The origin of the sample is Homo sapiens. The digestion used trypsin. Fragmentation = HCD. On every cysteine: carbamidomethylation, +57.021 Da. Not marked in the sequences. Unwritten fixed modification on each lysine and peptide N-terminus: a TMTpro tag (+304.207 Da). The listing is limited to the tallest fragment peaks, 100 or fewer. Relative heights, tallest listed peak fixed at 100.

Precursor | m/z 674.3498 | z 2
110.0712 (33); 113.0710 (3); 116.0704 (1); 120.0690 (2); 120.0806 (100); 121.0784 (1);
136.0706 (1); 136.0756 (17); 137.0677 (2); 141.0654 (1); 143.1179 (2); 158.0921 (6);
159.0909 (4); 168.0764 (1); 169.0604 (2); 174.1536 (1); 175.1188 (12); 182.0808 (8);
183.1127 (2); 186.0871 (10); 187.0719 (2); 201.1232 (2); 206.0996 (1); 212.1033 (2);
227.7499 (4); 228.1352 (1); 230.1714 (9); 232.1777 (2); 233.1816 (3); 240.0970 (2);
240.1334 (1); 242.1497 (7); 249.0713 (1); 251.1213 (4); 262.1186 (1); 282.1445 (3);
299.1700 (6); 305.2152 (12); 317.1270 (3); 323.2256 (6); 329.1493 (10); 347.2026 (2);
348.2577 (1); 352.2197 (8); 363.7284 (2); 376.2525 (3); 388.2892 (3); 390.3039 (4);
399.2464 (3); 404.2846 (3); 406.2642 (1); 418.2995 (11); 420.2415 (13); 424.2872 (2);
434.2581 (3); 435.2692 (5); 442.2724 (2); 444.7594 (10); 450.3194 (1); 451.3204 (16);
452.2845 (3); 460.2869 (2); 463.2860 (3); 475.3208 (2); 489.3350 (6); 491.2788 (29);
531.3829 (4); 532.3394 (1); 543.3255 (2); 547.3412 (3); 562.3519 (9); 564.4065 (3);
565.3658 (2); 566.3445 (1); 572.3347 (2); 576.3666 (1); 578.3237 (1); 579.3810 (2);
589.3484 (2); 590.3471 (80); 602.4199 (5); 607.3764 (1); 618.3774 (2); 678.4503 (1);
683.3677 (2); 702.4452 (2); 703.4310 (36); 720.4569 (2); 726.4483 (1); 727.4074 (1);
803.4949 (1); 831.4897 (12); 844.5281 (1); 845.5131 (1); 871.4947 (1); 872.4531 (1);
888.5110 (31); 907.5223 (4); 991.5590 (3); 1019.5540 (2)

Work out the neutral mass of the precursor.
1346.685 Da, which is the difference m/z − 1.00728 multiplied by 2.

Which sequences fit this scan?
DAVLQGMFY
Confidence: almost certain
Alternatives: none in contention

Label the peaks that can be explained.
120.0806: imm(F); 136.0756: imm(Y); 158.0921: internal-QG-CO; 182.0808: y1; 186.0871: internal-QG; 242.1497: internal-LQ; 299.1700: internal-LQG; 305.2152: cleaved tag; 317.1270: internal-QGM; 329.1493: y2; 420.2415: b1; 463.2860: a2; 491.2788: b2; 562.3519: a3; 572.3347: b3-H2O; 590.3471: b3; 703.4310: b4; 803.4949: a5; 831.4897: b5; 888.5110: b6; 991.5590: a7; 1019.5540: b7